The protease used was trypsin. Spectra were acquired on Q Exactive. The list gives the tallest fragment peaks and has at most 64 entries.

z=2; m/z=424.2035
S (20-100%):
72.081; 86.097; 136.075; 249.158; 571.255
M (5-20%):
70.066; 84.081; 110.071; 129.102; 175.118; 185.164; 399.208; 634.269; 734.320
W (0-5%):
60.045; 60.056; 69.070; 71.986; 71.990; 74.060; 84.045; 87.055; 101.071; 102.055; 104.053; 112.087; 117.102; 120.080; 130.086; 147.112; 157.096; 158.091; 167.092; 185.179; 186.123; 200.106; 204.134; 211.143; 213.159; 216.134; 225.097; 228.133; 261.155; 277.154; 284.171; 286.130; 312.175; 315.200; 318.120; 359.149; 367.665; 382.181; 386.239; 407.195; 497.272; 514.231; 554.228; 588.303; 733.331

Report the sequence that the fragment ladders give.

The precursor appears at m/z 424.2035 with charge 2+; its neutral mass is 846.392 Da.

Series: y; read from: C-terminus; start: water plus a proton (19.018):
y1 175.118: +156.100 = R
y2 312.175: +137.057 = H
y3 399.208: +87.033 = S
y4 514.231: +115.023 = D
y5 571.255: +57.024 = G
y6 734.320: +163.065 = Y
Difference between MH+ and the last y ion: 113.08 = L/I

The peptide in the match is LYGDSHR, at 846.398 Da by calculation. The ladders do not distinguish L from I.

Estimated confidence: 0.99
Assigned peaks: S immonium = 60.045, L/I immonium = 86.097, H immonium = 110.071, R-NH3 immonium = 112.087, Y immonium = 136.075, y1-NH3+ = 158.091, y1+ = 175.118, int SH = 225.097, a2+ = 249.158, b2+ = 277.154, y5++ = 286.130, y2+ = 312.175, y6-NH3++ = 359.149, y6++ = 367.665, y3-NH3+ = 382.181, y3+ = 399.208, y4+ = 514.231, y5-NH3+ = 554.228, y5+ = 571.255, y6+ = 734.320